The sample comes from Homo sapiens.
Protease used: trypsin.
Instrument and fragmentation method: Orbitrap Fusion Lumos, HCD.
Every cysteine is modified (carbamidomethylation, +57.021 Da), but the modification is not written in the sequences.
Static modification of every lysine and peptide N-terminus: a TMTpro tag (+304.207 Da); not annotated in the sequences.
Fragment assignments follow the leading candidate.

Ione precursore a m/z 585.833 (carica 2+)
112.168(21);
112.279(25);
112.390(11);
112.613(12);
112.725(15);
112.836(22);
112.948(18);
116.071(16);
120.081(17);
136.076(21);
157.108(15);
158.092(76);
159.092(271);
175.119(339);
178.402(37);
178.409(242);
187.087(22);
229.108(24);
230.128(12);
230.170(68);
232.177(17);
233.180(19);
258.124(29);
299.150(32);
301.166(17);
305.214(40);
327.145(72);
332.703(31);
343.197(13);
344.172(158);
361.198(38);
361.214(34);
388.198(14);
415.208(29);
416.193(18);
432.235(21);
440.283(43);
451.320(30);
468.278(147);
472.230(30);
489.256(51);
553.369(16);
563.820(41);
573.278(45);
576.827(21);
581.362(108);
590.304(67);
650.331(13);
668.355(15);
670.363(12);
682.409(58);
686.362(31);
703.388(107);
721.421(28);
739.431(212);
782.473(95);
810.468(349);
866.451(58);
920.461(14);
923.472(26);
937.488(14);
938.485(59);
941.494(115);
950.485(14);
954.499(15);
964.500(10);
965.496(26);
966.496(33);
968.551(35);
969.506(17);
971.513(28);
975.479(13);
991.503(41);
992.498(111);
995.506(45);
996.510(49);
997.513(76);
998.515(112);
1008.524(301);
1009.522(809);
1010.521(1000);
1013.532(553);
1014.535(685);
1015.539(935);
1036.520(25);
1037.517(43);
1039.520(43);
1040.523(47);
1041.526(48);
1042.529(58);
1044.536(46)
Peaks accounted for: Y immonium 136.08 | y1-H2O 157.11 | y1-NH3 158.09 | W immonium 159.09 | y1 175.12 | intact tag 305.21 | int. LTGA 343.20 | y2-NH3 344.17 | y2 361.20 | y3-NH3 415.21 | int. TGAW 416.19 | y3 432.24 | a1 440.28 | b1 468.28 | y4-NH3 472.23 | y4 489.26 | a2 553.37 | y5-NH3 573.28 | precursor-H2O++ 576.83 | b2 581.36 | y5 590.30 | b3 682.41 | y6-NH3 686.36 | y6 703.39 | b4-H2O 721.42 | b4 739.43 | a5 782.47 | b5 810.47
Peptide call: YLTGAWR, near certain, 99%
PTMs: only the fixed ones
Chemical formula: C49[13C]7H84N12[15N]2O13
Explained intensity: 28%
From protein: Dolichyl-phosphate beta-glucosyltransferase (ALG5, Q9Y673)
Location: 310-316
Species: Homo sapiens
Order not shown by the fragments: none